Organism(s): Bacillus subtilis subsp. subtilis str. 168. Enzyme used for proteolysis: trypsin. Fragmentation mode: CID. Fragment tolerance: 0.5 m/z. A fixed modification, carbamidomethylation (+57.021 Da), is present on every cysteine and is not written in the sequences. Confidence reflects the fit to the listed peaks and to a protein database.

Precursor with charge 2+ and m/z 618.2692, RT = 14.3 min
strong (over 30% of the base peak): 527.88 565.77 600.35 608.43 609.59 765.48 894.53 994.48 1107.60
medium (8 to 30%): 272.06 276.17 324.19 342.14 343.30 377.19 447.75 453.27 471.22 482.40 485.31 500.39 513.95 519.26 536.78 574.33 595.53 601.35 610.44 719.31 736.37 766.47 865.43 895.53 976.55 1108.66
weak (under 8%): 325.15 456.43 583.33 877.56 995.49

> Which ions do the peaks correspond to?
324.19 -> y(2)-H2O; 342.14 -> y(2); 453.27 -> y(3)-H2O; 471.22 -> y(3); 482.40 -> b(4)-H2O; 500.39 -> b(4); 527.88 -> b(8)++; 608.43 -> y(4); 609.59 -> parent-H2O++; 719.31 -> y(5)-NH3; 736.37 -> y(5); 765.48 -> b(6); 766.47 -> b(6) M+1; 865.43 -> y(6); 877.56 -> b(7)-NH3; 894.53 -> b(7); 895.53 -> b(7) M+1; 976.55 -> y(7)-H2O; 994.48 -> y(7); 995.49 -> y(7) M+1; 1107.60 -> y(8); 1108.66 -> y(8) M+1

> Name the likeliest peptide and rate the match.
1) KIEEQHECY, probability 99%